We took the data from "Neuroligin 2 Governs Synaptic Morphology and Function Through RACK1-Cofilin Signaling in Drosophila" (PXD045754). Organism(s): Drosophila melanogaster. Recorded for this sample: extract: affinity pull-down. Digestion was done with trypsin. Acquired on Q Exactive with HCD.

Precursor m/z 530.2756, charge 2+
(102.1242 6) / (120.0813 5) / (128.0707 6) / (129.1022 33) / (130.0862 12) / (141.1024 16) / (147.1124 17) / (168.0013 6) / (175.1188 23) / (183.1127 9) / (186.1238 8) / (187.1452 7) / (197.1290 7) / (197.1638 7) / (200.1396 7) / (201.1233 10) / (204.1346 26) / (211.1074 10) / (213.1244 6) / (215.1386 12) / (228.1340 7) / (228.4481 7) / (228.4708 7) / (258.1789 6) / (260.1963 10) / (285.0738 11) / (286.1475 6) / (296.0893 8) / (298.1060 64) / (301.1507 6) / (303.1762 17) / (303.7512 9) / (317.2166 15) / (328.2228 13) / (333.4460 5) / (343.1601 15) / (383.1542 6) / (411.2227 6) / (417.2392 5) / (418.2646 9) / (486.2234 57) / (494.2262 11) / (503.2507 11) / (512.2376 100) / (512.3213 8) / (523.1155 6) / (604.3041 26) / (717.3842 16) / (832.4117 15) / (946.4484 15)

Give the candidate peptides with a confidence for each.
INDLTAEQR
Probability correct: 99%
Alternatives: -

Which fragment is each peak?
175.12 y1; 200.14 a2; 211.11 b2-NH3; 228.13 b2; 286.15 y2-NH3; 303.18 y2; 343.16 b3; 486.22 y4-NH3; 503.25 y4; 604.30 y5; 717.38 y6; 832.41 y7; 946.45 y8